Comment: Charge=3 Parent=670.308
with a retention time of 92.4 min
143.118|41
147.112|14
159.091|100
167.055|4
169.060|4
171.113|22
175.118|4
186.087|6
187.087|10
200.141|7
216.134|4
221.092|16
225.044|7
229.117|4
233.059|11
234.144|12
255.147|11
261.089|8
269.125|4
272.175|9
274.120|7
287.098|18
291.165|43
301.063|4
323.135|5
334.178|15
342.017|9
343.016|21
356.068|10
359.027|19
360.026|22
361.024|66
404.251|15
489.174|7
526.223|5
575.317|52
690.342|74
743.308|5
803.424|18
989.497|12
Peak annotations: {"147.11": "y_1", "234.14": "y_2", "291.17": "y_3", "404.25": "y_4", "575.32": "y_6", "690.34": "y_7", "803.42": "y_8", "989.50": "y_9", "171.11": "b_2", "274.12": "b_3", "216.13": "y_2-H2O", "743.31": "b_8-NH3", "143.12": "a_2", "186.09": "int AN", "229.12": "int ID", "233.06": "int CE", "261.09": "int ME", "287.10": "int DGN", "159.09": "imm(W)"}
Peptide matches:
- AVCEANATMEWIDGNIGSK (confidence 0.99)
Mods: none; Elemental formula: C84H133N23O30S2; Theoretical neutral mass: 2007.9030 Da; Intensity explained: 64%; Cleavages seen: 10 of 18; Organism: Priestia megaterium; Precursor neutral mass: 2007.902 Da

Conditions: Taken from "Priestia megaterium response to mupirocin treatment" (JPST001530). Sample source (organism): Priestia megaterium NBRC 15308 = ATCC 14581. The proteins underwent trypsin digestion. Instrument used: Q Exactive.